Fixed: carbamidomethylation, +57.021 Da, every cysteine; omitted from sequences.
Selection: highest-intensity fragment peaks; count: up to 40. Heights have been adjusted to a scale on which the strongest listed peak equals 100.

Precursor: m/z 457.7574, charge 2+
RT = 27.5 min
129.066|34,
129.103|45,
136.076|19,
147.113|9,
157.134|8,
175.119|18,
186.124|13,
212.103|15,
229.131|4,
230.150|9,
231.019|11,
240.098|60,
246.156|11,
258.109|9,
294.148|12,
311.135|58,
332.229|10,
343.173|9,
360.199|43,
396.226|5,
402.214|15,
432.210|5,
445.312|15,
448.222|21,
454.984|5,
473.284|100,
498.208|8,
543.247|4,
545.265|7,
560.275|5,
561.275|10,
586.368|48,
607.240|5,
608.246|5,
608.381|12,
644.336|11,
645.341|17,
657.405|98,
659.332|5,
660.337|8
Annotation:
m/z 175.119: y1 +R
m/z 246.156: y2 +A
m/z 360.199: y3 +N
m/z 473.284: y4 +L
m/z 586.368: y5 +L
m/z 657.405: y6 +A
m/z 258.109: b2 +EQ
m/z 229.131: y2-NH3
m/z 343.173: y3-NH3
m/z 240.098: b2-H2O
m/z 311.135: b3-H2O
Interpretation: EQALLNAR
Confidence in the match: 99%
Modifications: none | Elemental formula: C38H67N13O13 | Precursor error: +2.3 ppm | Backbone bonds with an ion: 6 of 7

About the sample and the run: Species sampled: Homo sapiens. Protease used: trypsin. Tandem mass spectra were obtained by HCD.